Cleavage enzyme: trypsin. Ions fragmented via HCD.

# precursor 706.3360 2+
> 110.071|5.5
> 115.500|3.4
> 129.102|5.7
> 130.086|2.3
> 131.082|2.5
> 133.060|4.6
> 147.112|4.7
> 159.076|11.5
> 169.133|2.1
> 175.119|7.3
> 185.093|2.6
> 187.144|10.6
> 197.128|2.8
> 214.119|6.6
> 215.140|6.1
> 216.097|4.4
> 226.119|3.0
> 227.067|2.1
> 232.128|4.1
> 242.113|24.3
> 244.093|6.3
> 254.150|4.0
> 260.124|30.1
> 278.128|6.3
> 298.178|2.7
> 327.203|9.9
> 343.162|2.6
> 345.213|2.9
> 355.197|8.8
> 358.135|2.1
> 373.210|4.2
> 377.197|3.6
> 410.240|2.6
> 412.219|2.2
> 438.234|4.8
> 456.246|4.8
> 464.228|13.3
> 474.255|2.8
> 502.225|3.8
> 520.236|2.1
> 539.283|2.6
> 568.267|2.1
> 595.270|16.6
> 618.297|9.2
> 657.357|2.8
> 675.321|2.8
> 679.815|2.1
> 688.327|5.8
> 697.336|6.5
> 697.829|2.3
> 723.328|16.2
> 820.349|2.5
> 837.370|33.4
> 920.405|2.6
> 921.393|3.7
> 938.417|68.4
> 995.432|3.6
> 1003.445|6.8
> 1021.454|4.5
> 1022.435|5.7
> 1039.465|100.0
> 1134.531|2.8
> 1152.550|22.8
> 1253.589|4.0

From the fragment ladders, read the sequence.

The 2+ precursor ion, m/z 706.3360, has neutral mass 1410.657 Da.

y ions in order from the C-terminus, measured from water plus a proton (19.018):
y1 175.119: +156.101 = R
y2 278.128: +103.009 = C
y3 377.197: +99.069 = V
y4 464.228: +87.031 = S
y5 595.270: +131.042 = M
y6 723.328: +128.058 = Q
y7 837.370: +114.042 = N
y8 938.417: +101.047 = T
y9 1039.465: +101.048 = T
y10 1152.550: +113.085 = L/I
y11 1253.589: +101.039 = T
The whole peptide (MH+) lies 158.08 above the last y ion, matching a gap that could be A + S, or G + T

From the N-terminus, the b series, with one proton (1.007) as its origin:
b2 159.076: +158.069 = a gap that could be A + S, or G + T
b3 260.124: +101.048 = T
b4 373.210: +113.086 = L/I
b5 474.255: +101.045 = T

Combined: [158.069 Da]TLTTNQMSVCR. These steps give only the mass of each gap. Leu and Ile weigh the same, so both are written L.

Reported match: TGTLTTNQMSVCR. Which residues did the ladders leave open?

TG weighs 158.069, for the gap of 158.069.
The whole peptide comes to 1410.660 Da, against 1410.657 measured.

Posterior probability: 99%
Fragment ions:
a2: 131.082
b2: 159.076
y1: 175.119
int(TL-CO): 187.144
int(TL-H2O): 197.128
int(TL): 215.140
int(TN): 216.097
a3: 232.128
b3-H2O: 242.113
b3: 260.124
y2: 278.128
a4: 345.213
b4-H2O: 355.197
b4: 373.210
y3: 377.197
b5-H2O: 456.246
y4: 464.228
b5: 474.255
y9++: 520.236
y10-NH3++: 568.267
y5: 595.270
y11-H2O++: 618.297
prec-H2O++: 697.336
prec-NH3++: 697.829
y6: 723.328
y7-NH3: 820.349
y7: 837.370
y8-H2O: 920.405
y8-NH3: 921.393
y8: 938.417
y9-H2O: 1021.454
y9-NH3: 1022.435
y9: 1039.465
y10: 1152.550
y11: 1253.589